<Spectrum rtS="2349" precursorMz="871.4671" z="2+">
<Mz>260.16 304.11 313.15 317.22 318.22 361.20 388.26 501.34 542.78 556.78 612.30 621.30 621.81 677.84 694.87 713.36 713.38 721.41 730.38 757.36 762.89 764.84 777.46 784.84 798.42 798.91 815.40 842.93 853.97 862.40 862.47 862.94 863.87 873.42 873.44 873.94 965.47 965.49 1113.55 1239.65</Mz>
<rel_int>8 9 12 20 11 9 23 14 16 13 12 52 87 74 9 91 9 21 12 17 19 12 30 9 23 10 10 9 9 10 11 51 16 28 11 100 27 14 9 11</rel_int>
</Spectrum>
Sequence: RVHVTQEDFELAVAK - 0.99
Modified residues: none
Error: +2.2 ppm
Intensity explained: 51%
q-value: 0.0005
Neutral mass: 1740.920 Da
Order taken from the database: R1-Q6, E7-D8
Annotated peaks: 317.22 is y_3 | 388.26 is y_4 | 501.34 is y_5 | 556.78 is b_9++ | 612.30 is b_10-H2O++ | 621.30 is b_10++ | 677.84 is b_11++ | 713.36 is b_12++ | 721.41 is b_6 | 762.89 is b_13++ | 777.46 is y_7 | 798.42 is b_14++ | 862.47 is precursor-H2O++ | 862.94 is precursor-NH3++ | 965.47 is b_8

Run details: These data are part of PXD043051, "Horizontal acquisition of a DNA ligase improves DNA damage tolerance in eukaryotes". This sample is of Adineta vaga origin. Sample details: material: whole animal soluble protein extract. The protease used was trypsin. Source instrument: timsTOF Pro.